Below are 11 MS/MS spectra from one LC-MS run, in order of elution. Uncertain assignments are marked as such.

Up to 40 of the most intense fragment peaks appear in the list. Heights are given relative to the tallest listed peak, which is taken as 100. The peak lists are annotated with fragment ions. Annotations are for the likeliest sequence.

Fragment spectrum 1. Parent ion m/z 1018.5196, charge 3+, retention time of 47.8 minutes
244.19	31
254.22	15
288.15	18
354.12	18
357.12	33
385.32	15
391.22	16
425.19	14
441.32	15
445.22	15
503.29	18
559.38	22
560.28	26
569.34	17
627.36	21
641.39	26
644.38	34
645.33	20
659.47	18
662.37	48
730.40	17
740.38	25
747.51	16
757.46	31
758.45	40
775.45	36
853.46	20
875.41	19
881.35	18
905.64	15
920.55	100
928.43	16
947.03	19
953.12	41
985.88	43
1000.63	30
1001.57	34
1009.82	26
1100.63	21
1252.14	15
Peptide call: not identified

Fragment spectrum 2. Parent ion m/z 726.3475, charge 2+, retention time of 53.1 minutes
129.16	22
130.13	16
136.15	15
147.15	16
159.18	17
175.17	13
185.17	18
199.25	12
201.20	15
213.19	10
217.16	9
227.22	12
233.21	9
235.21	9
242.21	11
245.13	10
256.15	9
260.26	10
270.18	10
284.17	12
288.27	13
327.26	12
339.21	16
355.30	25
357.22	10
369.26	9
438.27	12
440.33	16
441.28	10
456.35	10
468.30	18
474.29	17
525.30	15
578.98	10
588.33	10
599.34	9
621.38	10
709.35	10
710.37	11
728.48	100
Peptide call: no reliable match

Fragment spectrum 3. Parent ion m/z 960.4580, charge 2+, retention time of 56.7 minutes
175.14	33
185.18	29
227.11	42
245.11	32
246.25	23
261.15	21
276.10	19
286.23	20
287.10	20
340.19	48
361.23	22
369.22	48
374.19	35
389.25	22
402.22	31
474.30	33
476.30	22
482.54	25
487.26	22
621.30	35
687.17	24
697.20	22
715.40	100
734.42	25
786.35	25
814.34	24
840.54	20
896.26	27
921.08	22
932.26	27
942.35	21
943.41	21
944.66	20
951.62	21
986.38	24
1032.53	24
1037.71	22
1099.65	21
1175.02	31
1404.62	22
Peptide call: unassigned

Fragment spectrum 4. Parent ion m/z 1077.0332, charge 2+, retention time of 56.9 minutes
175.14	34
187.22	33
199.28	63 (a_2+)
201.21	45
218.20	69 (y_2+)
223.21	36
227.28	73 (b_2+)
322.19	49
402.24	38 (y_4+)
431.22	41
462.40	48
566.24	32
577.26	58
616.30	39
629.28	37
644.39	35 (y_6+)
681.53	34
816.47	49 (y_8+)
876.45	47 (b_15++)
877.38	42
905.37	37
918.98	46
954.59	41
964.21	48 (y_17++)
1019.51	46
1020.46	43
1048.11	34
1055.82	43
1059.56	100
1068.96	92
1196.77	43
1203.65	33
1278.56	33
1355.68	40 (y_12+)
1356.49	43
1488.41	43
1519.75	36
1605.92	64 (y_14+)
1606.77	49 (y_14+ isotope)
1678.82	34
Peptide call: LLSYASYC(+57.02)IEHGDLELAAK - fairly confident, 90%
Modified residues: carbamidomethylation on C8 | Precursor mass error: +0.4 ppm | Intensity explained: 31% | Residues whose order the peaks leave open: S3-A5, S6-Y7, C8-H11, G12-D13, L14-E15, L16-A17, A18-K19

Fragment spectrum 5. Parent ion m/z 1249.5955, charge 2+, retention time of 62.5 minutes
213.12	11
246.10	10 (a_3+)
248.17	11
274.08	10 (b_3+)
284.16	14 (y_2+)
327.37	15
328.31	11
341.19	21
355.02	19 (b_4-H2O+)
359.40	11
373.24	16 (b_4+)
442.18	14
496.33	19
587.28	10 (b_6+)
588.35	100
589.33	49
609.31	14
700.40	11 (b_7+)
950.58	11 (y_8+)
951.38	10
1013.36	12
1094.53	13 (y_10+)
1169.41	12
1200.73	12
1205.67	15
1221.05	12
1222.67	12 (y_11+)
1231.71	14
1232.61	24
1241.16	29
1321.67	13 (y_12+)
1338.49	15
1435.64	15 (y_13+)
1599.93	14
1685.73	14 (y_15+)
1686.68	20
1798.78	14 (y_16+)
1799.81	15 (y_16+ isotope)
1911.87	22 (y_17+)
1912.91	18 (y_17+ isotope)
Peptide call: ADSVVDLLSYNVQGSGETTYDHK - fairly confident, 90%
Modified residues: none | Precursor mass error: +6.2 ppm | Intensity explained: 34% | Residues whose order the peaks leave open: A1-S3, V5-D6, S9-Y10, G14-S15, G16-D21, H22-K23

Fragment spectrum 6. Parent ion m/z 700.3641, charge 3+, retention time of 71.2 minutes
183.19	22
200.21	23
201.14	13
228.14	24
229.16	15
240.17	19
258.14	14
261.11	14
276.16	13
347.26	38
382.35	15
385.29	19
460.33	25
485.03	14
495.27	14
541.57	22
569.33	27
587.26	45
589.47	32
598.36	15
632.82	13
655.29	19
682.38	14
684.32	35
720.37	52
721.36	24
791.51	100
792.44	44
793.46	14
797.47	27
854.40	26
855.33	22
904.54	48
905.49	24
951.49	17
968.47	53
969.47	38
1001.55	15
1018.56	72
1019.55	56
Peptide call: not identified

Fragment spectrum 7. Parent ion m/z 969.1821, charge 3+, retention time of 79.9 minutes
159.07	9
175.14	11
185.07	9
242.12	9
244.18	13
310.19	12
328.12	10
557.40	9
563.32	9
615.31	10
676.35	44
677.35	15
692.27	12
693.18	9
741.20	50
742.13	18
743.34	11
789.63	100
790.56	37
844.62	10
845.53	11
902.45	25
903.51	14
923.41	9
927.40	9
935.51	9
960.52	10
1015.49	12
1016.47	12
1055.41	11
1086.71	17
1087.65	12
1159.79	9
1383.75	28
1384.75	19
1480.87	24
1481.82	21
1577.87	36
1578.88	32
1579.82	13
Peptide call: unidentified

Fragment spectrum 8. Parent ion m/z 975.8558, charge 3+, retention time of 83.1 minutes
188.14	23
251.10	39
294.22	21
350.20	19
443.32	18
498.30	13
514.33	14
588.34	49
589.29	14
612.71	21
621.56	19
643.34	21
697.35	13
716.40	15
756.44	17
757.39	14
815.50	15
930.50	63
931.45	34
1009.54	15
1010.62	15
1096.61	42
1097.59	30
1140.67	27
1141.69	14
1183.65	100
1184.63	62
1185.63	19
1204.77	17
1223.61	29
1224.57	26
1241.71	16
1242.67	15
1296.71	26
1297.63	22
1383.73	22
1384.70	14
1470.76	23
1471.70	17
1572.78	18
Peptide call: no peptide assigned

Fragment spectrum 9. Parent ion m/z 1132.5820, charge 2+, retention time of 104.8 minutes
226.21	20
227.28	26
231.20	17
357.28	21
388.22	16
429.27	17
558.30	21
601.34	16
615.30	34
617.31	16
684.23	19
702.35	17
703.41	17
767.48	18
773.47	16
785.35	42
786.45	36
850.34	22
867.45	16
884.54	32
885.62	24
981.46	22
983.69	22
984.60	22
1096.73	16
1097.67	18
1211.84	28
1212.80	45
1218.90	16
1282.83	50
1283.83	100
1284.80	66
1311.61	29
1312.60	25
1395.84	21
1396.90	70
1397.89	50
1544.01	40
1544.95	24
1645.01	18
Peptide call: not identified

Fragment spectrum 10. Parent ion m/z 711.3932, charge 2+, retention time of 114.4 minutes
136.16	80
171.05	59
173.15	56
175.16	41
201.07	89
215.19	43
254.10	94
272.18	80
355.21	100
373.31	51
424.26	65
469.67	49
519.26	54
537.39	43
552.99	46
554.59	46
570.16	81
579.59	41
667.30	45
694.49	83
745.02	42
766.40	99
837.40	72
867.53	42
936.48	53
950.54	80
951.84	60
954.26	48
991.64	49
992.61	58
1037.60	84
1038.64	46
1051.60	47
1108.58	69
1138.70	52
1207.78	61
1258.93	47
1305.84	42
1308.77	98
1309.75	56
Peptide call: no confident match

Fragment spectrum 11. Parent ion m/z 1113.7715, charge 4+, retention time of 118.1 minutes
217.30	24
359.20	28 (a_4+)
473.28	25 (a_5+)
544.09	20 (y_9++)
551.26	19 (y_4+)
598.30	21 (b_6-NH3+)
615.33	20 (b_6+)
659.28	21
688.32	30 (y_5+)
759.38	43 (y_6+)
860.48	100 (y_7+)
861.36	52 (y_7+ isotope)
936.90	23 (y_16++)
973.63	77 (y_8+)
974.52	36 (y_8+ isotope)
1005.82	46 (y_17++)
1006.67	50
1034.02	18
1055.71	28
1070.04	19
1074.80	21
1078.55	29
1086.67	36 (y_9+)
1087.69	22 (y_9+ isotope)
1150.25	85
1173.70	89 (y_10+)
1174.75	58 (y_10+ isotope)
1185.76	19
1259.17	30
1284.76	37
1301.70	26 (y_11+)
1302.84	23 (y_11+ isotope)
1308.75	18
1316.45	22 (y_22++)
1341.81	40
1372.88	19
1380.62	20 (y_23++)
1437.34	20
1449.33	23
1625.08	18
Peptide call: AAPFNNWM(+15.99)EGAMEDLQDM(+15.99)FIVHSIEEIQSLITAHEQFK - doubtful, 35%; else AAPFNNWMEGAM(+15.99)EDLQDM(+15.99)FIVHSIEEIQSLITAHEQFK - doubtful, 35%; else AAPFNNWM(+15.99)EGAM(+15.99)EDLQDMFIVHSIEEIQSLITAHEQFK - doubtful, 15%
Positional isomers that this scan does not fully resolve.

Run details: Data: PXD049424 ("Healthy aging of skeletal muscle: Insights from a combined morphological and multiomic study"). Sample: Homo sapiens. Cryosections lysed in SDS buffer with sonication, reduced (TCEP), alkylated (IAA), S-Trap trypsin digestion; nano-LC C18 120 min gradient, DIA acquisition on Orbitrap with iRT standards; MaxQuant library-based LFQ. Recorded for this sample: material: skeletal muscle biopsy; clinical group: healthy (no neuromuscular disorder); extract: whole tissue protein lysate, tryptic digest. Digestion: trypsin. Instrument = Orbitrap Fusion Lumos; fragmentation = HCD. Fragments were measured at unit resolution, so match them within 0.5 m/z.